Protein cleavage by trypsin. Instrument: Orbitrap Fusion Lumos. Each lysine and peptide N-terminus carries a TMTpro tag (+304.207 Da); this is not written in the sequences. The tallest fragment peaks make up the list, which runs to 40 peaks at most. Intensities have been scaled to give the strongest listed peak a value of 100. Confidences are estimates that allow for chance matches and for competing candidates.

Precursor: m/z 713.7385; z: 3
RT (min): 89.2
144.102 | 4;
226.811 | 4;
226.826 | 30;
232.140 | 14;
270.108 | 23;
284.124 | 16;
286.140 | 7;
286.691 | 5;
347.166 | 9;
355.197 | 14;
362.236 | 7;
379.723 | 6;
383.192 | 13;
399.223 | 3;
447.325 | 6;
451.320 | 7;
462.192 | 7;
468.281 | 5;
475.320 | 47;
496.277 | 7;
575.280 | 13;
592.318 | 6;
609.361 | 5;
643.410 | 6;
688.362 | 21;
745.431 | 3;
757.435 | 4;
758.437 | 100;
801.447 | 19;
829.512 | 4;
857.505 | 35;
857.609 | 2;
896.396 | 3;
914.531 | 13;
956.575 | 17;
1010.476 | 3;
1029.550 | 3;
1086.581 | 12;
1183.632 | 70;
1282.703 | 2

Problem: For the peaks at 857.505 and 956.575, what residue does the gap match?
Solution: The interval measures 99.070 and matches valine (V), residue mass 99.068.

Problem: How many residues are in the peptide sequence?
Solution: 18 amino acid residues.

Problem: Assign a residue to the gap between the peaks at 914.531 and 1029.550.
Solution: Delta = 115.019; match: aspartate (D) (residue mass 115.027).

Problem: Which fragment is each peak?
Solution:
m/z 232.140: y2
m/z 347.166: y3
m/z 462.192: y4
m/z 575.280: y5
m/z 688.362: y6
m/z 801.447: y7
m/z 914.531: y8
m/z 1029.550: y9
m/z 1086.581: y10
m/z 1183.632: y11
m/z 592.318: y11++
m/z 1282.703: y12
m/z 362.236: b1
m/z 475.320: b2
m/z 643.410: b4
m/z 758.437: b5
m/z 857.505: b6
m/z 956.575: b7
m/z 447.325: a2
m/z 829.512: a6
m/z 270.108: int PGD
m/z 284.124: int PAD
m/z 286.140: int ADV
m/z 383.192: int PADV
m/z 399.223: int GDIL
m/z 496.277: int PGDIL
m/z 609.361: int PGDILL

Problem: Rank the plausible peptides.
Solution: {"GLPADVVPGDILLLDDGR": "99%"}

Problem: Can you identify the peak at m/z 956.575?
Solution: The signal at m/z 956.575 corresponds to b7, namely the first 7 residues (GLPADVV), charge 1+.

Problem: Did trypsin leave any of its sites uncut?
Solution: There are none.